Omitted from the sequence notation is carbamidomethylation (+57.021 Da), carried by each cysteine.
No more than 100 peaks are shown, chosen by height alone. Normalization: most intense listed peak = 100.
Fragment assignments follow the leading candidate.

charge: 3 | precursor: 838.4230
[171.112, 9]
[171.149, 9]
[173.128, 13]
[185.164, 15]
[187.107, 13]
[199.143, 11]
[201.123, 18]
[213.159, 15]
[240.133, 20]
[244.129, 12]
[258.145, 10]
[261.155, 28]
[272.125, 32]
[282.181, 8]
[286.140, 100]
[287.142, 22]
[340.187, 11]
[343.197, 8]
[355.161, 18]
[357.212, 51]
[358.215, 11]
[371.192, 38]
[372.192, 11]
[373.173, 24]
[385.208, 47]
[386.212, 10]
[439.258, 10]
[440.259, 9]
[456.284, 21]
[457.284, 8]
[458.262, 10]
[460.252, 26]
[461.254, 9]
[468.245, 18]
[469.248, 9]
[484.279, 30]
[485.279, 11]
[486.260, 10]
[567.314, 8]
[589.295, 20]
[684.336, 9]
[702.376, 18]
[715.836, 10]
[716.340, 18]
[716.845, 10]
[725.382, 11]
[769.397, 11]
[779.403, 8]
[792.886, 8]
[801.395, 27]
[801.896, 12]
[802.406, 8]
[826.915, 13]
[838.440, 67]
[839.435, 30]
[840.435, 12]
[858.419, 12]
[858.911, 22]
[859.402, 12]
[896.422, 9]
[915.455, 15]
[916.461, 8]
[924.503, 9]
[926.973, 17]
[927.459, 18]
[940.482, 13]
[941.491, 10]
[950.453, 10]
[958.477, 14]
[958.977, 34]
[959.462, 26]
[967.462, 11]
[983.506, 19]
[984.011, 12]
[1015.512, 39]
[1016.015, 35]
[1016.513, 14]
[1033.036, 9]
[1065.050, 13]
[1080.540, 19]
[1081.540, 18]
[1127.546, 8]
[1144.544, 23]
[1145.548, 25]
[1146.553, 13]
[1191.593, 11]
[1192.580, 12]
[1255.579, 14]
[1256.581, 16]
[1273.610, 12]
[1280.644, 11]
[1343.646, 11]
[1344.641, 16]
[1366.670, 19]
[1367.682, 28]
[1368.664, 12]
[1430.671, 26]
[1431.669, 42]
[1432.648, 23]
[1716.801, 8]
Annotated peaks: 261.155 -> y2+ +NK | 460.252 -> y4+ +AQ | 589.295 -> y5+ +E | 702.376 -> y6+ +L | 940.482 -> y8+ +TH | 1144.544 -> y10+ +GM(+15.99) | 1273.610 -> y11+ +Q(+0.98) | 1344.641 -> y12+ +A | 1431.669 -> y13+ +S | 716.340 -> y13++ | 801.395 -> y15++ +GI | 1716.801 -> y16+ +D | 858.911 -> y16++ | 915.455 -> y17++ +I | 958.977 -> y18++ +S | 1015.512 -> y19++ +L | 1065.050 -> y20++ +V | 171.112 -> b2+ +IG | 286.140 -> b3+ +D | 385.208 -> b4+ +V | 484.279 -> b5+ +V | 244.129 -> y2-NH3+ | 1255.579 -> y11-H2O+ | 1256.581 -> y11-NH3+ | 684.336 -> y13-CH4SO++ | 792.886 -> y15-NH3++ | 950.453 -> y18-NH3++ | 983.506 -> y19-CH4SO++ | 1033.036 -> y20-CH4SO++ | 1191.593 -> y23-H2O++ | 258.145 -> a3+ | 357.212 -> a4+ | 456.284 -> a5+ | 272.125 -> int GDV | 371.192 -> int GDVV | 373.173 -> int SIDG | 287.142 -> b3+ M+1 | 358.215 -> a4+ M+1 | 372.192 -> int GDVV M+1 | 386.212 -> b4+ M+1 | 457.284 -> a5+ M+1 | 461.254 -> y4+ M+1 | 485.279 -> b5+ M+1 | 716.845 -> y13++ M+1 | 801.896 -> y15++ M+1 | 941.491 -> y8+ M+1 | 984.011 -> y19-CH4SO++ M+1 | 1016.015 -> y19++ M+1 | 1016.513 -> y19++ M+2 | 1145.548 -> y10+ M+1 | 1146.553 -> y10+ M+2
Candidate sequences:
1. IGDVVLSIDGISAQ(+0.98)GM(+15.99)THLEAQNK [90%]
Modified residues: deamidation on Q14 and oxidation on M16
Chemical formula: C106H177N29O39S
Calculated mass: 2512.2479 Da
Mass error: -0.3 ppm
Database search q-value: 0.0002
From protein: PDZ and LIM domain protein 5 (Pdlim5, Q8CI51)
Taxon: Mus musculus

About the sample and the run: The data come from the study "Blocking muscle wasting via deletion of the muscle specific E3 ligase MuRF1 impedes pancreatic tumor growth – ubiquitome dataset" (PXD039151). The analysed material came from Mus musculus. Sample conditions: material: tibialis anterior muscle (pooled); extract: diGly (K-ε-GG) ubiquitin remnant peptide enrichment. Digestion was done with trypsin. How were the spectra acquired? On Orbitrap Fusion Lumos, using HCD.